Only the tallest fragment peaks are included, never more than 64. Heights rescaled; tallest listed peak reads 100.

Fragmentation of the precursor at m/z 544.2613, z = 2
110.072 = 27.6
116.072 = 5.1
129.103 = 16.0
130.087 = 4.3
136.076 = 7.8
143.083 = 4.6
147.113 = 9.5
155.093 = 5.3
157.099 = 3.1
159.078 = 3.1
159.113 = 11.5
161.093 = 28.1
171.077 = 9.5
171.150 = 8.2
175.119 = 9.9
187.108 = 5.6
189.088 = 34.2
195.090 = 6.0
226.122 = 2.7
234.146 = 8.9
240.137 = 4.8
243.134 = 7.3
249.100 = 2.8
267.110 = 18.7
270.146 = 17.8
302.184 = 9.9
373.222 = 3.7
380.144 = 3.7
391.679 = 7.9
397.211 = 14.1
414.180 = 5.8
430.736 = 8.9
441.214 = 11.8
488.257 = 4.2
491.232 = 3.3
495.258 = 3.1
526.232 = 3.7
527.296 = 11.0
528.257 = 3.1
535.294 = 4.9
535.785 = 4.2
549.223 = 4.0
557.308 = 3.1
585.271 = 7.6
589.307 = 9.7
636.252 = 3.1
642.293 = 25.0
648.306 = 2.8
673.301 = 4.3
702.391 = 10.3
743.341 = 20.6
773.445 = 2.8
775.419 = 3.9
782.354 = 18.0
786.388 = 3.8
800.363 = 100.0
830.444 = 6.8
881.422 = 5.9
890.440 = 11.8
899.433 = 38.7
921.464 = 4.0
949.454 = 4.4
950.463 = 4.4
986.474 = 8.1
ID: TSVGTGGMYSK, 99%
Modified residues: none
Chemical formula: C45H74N12O17S
Monoisotopic mass: 1086.5016 Da
Intensity explained: 62%
Cleavages seen: 8 of 10
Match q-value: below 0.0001
Source protein: Glutamate 5-kinase (proB, Q72DJ9)
Protein positions: 216-226
Neutral mass: 1086.508 Da
Fragment ions: 800.363 -> y8+ | 899.433 -> y9+ | 189.088 -> b2+ | 161.093 -> a2+ | 642.293 -> y6+ | 743.341 -> y7+ | 782.354 -> y8-H2O+ | 270.146 -> b3-H2O+ | 129.103 -> y1-H2O+ | 397.211 -> y3+ | 441.214 -> y9-H2O++ | 159.113 -> int SV-CO | 171.077 -> b2-H2O+ | 147.113 -> y1+ | 234.146 -> y2+ | 391.679 -> y8-H2O++ | 136.076 -> imm Y | 585.271 -> y5+ | 881.422 -> y9-H2O+ | 187.108 -> int SV | 673.301 -> b8-H2O+ | 130.087 -> y1-NH3+ | 159.078 -> int GT | 157.099 -> int VG

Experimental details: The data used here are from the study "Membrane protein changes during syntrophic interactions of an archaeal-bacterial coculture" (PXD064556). The study's record names Nitratidesulfovibrio vulgaris str. Hildenborough and Methanococcus maripaludis S2. Protein cleavage by trypsin. Spectra were recorded on Orbitrap Exploris 480 using HCD fragmentation.